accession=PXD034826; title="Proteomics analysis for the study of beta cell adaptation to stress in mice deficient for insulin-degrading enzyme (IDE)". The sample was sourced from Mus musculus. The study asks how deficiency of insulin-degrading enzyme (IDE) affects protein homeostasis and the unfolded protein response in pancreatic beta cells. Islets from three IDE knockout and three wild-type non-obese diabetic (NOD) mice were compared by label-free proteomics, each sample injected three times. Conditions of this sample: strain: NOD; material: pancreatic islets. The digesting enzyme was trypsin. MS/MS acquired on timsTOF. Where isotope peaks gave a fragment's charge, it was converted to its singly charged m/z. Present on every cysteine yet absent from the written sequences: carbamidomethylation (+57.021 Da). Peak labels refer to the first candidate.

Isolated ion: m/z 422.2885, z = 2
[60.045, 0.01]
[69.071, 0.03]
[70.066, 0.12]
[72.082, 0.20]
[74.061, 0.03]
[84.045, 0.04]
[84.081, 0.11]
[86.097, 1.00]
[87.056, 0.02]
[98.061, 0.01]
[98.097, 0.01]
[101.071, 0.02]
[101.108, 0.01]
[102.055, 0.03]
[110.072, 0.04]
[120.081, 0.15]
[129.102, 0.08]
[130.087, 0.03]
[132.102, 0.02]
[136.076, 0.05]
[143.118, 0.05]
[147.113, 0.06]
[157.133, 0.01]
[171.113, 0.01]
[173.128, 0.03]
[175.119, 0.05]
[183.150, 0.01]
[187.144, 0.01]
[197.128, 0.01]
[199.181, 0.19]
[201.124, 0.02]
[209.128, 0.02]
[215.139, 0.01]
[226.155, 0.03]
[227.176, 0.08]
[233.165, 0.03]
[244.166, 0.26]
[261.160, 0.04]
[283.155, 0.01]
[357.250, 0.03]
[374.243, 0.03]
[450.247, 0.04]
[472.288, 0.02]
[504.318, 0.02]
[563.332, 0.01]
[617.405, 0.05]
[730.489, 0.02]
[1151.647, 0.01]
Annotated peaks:
86.097	imm L/I
244.166	y2
199.181	a2
120.081	imm F
70.066	imm P
84.081	imm K-NH3
227.176	b2
129.102	y1-H2O
147.113	y1
617.405	y5
261.160	internal LF
226.155	y2-H2O
374.243	internal LLF
357.250	y3
130.087	y1-NH3
233.165	internal LF-CO
504.318	y4
730.489	y6
101.108	imm K
Top hit: ILLFLPK (firm)
PTMs: none
Molecular formula: C44H74N8O8
Calculated monoisotopic mass: 842.5630 Da
Precursor mass error: -0.6 ppm
Matched intensity: 73%
From protein: Protein disulfide-isomerase (P4hb, P09103)
Organism: Mus musculus
Precursor neutral mass: 842.562 Da
Order not fixed by the main ion series: none